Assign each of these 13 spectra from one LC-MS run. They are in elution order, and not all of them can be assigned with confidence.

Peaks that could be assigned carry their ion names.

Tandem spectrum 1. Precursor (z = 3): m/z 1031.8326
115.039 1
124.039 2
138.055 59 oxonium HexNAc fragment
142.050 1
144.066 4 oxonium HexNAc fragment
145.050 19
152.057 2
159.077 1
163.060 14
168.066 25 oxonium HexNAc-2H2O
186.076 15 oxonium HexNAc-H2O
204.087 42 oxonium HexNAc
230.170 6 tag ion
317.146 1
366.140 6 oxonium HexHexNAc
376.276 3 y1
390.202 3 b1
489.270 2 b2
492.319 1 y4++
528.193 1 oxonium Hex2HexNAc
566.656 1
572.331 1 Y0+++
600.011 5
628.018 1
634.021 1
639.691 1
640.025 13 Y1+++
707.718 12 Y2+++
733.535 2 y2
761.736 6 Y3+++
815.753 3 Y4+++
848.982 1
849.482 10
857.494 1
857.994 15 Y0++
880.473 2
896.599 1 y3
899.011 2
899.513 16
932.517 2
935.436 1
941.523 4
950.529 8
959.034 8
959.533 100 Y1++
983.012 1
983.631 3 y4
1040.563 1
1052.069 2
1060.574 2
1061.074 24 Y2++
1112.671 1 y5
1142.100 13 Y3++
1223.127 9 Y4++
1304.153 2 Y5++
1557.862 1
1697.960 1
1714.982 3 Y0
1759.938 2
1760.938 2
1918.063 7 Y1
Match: (tmt)-C(cam)VNESYK(tmt)K(tmt) with an N-glycan of about 1379 Da, composition not settled
ID confidence: fairly confident

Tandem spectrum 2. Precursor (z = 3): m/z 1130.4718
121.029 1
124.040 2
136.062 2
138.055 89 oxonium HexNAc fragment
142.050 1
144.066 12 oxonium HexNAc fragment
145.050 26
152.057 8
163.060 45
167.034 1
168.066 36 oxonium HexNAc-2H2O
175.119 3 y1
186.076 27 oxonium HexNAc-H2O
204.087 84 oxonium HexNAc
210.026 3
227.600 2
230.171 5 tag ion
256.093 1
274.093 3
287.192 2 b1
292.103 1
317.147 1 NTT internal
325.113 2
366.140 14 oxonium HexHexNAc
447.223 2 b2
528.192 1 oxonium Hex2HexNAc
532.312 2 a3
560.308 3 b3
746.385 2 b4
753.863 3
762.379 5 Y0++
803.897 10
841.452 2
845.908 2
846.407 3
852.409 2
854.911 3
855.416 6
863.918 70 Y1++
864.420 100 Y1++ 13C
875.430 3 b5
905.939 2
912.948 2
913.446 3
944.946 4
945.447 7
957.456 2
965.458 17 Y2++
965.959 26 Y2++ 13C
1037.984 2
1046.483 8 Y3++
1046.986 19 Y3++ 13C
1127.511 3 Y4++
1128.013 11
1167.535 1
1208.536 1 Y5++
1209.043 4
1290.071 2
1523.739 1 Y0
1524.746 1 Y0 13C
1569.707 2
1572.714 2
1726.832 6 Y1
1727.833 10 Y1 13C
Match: (tmt)-GC(cam)IWEASNTTR, glycosylated (about 1865 Da of glycan, composition uncertain), taking the precursor as the M+1 isotope peak
ID confidence: fairly confident

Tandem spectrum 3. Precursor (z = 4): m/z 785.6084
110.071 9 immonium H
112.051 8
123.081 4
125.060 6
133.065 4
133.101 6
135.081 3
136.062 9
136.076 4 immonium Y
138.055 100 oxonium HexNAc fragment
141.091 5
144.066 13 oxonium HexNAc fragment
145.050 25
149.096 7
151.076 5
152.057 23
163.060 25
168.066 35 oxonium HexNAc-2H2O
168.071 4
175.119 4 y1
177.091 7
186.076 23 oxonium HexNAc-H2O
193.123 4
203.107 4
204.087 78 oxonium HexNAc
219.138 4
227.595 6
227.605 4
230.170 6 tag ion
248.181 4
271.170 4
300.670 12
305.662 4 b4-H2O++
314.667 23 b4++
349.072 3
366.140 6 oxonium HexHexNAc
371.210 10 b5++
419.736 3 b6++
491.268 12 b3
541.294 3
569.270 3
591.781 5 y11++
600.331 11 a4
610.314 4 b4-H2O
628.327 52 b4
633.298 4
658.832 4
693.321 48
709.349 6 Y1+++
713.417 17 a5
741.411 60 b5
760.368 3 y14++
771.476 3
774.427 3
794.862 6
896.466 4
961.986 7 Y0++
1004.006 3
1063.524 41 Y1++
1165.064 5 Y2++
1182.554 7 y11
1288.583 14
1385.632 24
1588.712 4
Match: (tmt)-SSSHLPPSSYFNASGR plus an N-glycan near 1216 Da; its composition is open
ID confidence: fairly confident

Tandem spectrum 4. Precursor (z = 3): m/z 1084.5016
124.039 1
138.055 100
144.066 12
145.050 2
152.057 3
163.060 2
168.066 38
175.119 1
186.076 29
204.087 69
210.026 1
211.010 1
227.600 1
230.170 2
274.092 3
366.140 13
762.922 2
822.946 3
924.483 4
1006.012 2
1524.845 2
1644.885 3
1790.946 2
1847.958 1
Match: not identified

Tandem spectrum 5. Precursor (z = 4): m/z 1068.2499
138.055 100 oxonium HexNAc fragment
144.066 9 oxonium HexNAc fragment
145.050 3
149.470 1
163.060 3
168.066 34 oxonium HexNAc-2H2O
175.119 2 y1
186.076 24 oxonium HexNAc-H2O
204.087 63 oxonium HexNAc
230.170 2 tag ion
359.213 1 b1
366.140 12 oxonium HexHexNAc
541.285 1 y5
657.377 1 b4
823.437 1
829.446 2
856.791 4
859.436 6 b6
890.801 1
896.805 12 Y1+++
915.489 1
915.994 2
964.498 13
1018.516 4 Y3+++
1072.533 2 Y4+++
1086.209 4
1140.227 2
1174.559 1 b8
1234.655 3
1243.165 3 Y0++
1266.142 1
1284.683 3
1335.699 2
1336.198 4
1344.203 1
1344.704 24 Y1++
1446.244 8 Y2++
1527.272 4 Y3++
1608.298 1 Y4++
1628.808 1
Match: (tmt)-EGLQSDWEVSK(tmt)IN(HexNAc4Hex6)GTHAR
ID confidence: fairly confident
Formula: C170[13C]8H287N33[15N]2O84 | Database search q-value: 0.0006 | Order taken from the database: G2-Q4, S5-D6, W7-E8, V9-N13, G14-A17

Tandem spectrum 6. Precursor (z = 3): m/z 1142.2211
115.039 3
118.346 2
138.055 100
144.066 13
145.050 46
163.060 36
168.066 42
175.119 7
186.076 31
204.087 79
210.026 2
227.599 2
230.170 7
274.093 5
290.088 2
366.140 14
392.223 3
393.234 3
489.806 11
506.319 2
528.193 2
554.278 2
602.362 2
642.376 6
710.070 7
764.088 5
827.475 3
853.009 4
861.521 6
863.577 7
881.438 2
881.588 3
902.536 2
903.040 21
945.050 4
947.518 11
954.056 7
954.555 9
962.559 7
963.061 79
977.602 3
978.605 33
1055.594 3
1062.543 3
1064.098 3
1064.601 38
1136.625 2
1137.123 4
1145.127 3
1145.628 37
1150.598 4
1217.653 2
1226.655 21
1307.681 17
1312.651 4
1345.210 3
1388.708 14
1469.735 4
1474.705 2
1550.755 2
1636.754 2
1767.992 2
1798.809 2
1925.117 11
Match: unassigned

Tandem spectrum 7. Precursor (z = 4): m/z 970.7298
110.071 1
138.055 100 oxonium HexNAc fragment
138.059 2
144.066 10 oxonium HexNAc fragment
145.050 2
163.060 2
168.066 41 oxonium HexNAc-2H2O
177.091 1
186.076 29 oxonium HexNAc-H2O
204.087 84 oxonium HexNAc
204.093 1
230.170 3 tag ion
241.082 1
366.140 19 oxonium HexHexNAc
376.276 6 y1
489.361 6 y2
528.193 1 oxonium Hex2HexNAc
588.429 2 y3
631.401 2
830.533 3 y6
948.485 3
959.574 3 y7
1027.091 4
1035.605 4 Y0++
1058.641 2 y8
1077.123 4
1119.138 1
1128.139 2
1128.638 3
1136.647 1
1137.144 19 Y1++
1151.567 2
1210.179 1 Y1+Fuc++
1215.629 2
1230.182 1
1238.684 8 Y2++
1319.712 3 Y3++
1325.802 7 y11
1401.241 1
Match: (tmt)-ANTTQPGIVEGGQVLK(tmt) plus an N-glycan near 1810 Da; its composition is open
ID confidence: fairly confident

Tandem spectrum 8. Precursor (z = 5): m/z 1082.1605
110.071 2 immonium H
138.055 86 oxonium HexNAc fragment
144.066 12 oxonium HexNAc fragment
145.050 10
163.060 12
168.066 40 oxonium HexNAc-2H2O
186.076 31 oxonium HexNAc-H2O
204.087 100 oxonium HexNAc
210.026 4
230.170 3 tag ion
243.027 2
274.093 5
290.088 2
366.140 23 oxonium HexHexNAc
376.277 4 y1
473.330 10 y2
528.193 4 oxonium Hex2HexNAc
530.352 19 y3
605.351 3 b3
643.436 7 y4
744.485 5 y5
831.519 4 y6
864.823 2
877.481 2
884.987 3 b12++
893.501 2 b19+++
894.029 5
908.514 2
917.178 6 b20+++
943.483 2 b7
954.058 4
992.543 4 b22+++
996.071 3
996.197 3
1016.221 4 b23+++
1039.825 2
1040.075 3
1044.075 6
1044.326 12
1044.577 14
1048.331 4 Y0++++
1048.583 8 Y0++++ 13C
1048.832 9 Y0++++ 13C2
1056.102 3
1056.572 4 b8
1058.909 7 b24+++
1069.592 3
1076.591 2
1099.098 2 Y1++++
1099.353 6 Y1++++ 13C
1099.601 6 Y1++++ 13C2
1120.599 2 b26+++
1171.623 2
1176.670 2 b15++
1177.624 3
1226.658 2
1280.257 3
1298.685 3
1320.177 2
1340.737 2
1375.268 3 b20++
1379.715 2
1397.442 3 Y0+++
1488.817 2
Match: (tmt)-FLDSGGHLPK(tmt)EEPK(tmt)EPAASAPEAQANSTLGPK(tmt) with an N-glycan of about 1216 Da, composition not settled
ID confidence: fairly confident

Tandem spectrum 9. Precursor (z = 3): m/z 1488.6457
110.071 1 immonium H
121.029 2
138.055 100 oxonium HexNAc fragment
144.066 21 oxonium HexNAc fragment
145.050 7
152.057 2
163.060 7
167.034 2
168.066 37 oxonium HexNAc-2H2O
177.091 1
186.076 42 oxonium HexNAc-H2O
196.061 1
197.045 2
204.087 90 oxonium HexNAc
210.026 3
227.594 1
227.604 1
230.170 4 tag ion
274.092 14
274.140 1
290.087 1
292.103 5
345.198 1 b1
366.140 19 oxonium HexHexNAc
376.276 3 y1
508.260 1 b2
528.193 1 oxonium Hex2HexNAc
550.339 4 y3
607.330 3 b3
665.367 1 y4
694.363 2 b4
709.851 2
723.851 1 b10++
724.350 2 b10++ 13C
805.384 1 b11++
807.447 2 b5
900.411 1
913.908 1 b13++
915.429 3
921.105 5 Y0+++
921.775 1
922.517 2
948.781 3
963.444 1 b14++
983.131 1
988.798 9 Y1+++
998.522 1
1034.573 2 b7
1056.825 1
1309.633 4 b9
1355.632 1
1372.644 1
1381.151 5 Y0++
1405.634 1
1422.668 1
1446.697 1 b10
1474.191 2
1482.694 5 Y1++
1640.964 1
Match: (tmt)-DYVSINLC(cam)DHYGC(cam)VGNDSSK(tmt) carrying about 1703 Da of N-glycan of unsettled composition
ID confidence: fairly confident

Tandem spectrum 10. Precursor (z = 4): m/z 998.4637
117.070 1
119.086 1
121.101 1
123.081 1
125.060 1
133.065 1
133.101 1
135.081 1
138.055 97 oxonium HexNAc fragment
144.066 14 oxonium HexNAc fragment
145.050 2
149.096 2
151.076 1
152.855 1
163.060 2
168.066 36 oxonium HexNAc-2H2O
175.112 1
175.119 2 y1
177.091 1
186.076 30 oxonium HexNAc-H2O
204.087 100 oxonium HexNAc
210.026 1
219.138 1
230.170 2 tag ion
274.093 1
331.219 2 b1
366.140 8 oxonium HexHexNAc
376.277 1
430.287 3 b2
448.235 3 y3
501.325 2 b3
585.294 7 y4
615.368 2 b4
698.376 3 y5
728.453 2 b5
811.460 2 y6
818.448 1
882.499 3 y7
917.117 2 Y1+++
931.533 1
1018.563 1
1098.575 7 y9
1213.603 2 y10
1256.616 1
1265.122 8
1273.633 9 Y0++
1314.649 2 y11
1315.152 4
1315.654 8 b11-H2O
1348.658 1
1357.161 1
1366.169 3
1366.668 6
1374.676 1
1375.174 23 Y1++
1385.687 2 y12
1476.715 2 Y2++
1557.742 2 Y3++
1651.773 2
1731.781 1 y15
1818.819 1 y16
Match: (tmt)-TVANLSGC(cam)EATDSEALIHC(cam)LR carrying about 1445 Da of N-glycan of unsettled composition
ID confidence: fairly confident

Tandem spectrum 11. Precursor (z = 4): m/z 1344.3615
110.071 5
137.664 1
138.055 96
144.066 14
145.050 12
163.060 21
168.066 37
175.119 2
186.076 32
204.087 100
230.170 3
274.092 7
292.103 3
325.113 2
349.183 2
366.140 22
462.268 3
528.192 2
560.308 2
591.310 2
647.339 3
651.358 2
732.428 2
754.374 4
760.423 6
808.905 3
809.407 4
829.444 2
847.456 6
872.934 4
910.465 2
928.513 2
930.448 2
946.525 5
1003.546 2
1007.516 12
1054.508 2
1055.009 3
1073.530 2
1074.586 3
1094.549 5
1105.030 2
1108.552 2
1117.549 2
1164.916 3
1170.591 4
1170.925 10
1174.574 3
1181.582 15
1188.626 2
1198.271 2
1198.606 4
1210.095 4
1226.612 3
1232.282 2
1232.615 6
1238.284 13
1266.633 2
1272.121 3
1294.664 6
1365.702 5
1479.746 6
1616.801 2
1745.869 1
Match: unassigned

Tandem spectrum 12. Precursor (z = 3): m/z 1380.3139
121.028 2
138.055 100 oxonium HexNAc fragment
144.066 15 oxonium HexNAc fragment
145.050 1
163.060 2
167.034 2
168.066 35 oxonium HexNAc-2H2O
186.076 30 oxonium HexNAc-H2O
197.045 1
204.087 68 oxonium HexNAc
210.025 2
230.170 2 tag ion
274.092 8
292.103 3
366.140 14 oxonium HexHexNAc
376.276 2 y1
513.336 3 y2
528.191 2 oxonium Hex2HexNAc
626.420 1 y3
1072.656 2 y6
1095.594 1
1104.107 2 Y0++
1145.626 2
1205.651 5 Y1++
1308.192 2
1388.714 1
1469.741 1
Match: (tmt)-ASGNFSQVDWFLIHK(tmt) carrying about 1931 Da of N-glycan of unsettled composition, taking the precursor as the M+1 isotope peak
ID confidence: fairly confident

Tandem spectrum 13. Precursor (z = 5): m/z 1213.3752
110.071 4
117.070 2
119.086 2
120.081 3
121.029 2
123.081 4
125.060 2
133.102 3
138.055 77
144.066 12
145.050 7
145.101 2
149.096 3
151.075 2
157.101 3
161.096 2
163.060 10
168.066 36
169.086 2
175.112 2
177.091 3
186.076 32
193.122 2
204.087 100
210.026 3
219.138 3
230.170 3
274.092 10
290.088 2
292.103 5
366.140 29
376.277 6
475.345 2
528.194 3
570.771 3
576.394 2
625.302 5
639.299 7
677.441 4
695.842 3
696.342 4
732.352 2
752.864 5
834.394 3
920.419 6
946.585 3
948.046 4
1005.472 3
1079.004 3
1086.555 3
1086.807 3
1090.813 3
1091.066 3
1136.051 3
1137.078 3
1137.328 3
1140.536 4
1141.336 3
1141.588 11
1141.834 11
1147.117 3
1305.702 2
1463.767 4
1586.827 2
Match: no reliable match

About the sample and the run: Source organism: Mus musculus. This study builds a tissue-resolved N-glycoproteome and proteome atlas of adult male and female C57BL/6N mice across 19 tissues to find sex-linked glycosylation differences. For each tissue, digests from five male and five female mice plus a pooled reference were TMT11plex-labelled, then analysed as HILIC-enriched glycopeptide and unenriched peptide fractions. The proteins had been digested by trypsin. The instrument was Orbitrap Exploris 240, and the fragmentation method was HCD.